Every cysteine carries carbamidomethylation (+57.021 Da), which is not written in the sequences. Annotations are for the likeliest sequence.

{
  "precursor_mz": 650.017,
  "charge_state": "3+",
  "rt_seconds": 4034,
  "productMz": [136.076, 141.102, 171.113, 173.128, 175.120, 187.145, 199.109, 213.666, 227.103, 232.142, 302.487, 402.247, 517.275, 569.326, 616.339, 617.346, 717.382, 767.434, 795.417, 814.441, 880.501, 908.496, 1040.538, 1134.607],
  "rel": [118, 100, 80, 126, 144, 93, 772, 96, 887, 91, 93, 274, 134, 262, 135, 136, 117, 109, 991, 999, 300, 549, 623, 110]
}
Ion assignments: 175.120: y1 +R | 232.142: y2 +G | 402.247: y4 +AV | 517.275: y5 +D | 616.339: y6 +V | 717.382: y7 +T | 814.441: y8 +P | 1040.538: y10 +PE | 569.326: b5 | 795.417: b7 +PE | 908.496: b8 +L | 1134.607: b10 +PE | 171.113: internal AV | 199.109: internal PT | 227.103: internal PE
Top candidate: ARIPMPELPEPTVDAVGR
Certainty: 99%
Chemical formula: C85H142N24O26S
Cleavages seen: 10 of 17
Precursor neutral mass: 1947.029 Da
Stretches of unproven order: A1-M5, P6-E7, P9-E10, A15-V16

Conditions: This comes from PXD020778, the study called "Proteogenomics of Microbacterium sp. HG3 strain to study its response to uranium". The specimen is from Microbacterium sp. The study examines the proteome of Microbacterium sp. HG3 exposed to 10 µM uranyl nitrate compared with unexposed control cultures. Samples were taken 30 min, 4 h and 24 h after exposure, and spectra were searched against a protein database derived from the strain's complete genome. Recorded for this sample: strain: HG3. The protease here was trypsin. Data acquired on Q Exactive HF.